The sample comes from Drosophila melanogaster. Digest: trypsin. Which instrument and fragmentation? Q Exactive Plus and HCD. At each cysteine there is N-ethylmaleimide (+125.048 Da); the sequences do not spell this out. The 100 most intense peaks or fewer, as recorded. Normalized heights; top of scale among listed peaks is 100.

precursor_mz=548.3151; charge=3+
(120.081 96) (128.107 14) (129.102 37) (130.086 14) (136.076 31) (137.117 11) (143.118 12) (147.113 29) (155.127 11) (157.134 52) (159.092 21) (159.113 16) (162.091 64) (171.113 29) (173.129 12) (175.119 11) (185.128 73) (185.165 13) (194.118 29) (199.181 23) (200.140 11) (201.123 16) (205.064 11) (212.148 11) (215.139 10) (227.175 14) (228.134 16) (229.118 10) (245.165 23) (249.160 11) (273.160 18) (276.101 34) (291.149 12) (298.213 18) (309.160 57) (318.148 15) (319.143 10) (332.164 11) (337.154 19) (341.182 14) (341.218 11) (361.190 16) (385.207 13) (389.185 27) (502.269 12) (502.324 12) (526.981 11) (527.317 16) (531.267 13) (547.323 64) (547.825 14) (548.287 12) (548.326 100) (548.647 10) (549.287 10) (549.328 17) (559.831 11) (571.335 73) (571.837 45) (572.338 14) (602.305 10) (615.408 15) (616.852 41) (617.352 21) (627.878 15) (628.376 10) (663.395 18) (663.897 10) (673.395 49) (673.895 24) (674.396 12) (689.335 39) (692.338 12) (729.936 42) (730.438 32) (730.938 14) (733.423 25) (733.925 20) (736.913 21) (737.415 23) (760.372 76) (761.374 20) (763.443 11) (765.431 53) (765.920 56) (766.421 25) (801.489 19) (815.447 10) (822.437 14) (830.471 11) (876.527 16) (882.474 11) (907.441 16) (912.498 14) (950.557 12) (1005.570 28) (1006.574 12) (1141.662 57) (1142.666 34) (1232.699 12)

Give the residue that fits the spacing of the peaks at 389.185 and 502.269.
The residue mass of leucine or isoleucine (L/I) is 113.084, which matches the gap of 113.084.

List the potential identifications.
LGM(ox)AIPDKWIELLK
Confidence in the match: 99%

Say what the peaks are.
y1-H2O at 129.10, y1-NH3 at 130.09, a2 at 143.12, y1 at 147.11, immonium W at 159.09, b2 at 171.11, internal-GM(ox)A at 276.10, b3 at 318.15, internal-M(ox)AI at 332.16, internal-PDK at 341.18, a4 at 361.19, b4 at 389.19, b5 at 502.27, y4 at 502.32, precursor-CH4SO+++ at 526.98, precursor-CH4SO+++ isotope at 527.32, y9++ at 571.34, y9++ isotope at 571.84, y9++ 2nd isotope at 572.34, y5 at 615.41, y10++ at 627.88, y10++ isotope at 628.38, y11++ at 663.40, y11++ isotope at 663.90, y13-CH4SO++ at 733.42, y13-CH4SO++ isotope at 733.93, y12++ at 736.91, y12++ isotope at 737.42, y13++ at 765.43, y6 at 801.49, y9 at 1141.66, y9 isotope at 1142.67

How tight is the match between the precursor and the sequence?
+4.3 ppm, based on a calculated m/z of 548.3127.

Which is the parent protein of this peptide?
1,4-alpha-glucan branching enzyme (AGBE-RA, U3NIM6), residues 459 to 472; number of other genes with the same peptide: 2.